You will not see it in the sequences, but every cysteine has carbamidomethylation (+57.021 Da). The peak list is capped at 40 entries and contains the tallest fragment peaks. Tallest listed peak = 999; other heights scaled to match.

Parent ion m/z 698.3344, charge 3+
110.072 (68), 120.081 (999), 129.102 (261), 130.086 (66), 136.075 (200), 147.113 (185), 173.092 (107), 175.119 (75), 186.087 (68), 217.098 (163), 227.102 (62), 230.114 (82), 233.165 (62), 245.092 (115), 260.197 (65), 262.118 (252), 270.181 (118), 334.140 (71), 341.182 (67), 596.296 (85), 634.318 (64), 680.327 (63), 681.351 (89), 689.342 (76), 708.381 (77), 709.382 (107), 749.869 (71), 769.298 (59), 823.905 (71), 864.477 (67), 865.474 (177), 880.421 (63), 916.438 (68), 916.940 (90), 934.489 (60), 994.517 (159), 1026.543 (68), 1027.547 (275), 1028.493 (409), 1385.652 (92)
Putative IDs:
#1 FNADFIDNKPDYETYIK, probability 0.90
Chemical formula: C97H137N21O31
Theoretical neutral mass: 2091.9789 Da
Precursor error: +1.2 ppm
Matched intensity: 58%
Bond coverage: 6 of 16
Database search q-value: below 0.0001
Measured neutral mass: 2091.981 Da
Peak assignments: 120.08 = imm F, 1028.49 = y8, 129.10 = y1-18, 262.12 = b2, 136.08 = imm Y, 147.11 = y1, 245.09 = b2-17, 1385.65 = y11, 916.94 = y15^2+ isotope, 334.14 = internal-ADF, 749.87 = y12^2+, 916.44 = y15^2+, 186.09 = internal-NA, 341.18 = internal-KPD, 130.09 = y1-17, 260.20 = y2, 769.30 = internal-PDYETY

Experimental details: Protein digestion was performed with trypsin. Fragmentation technique: HCD.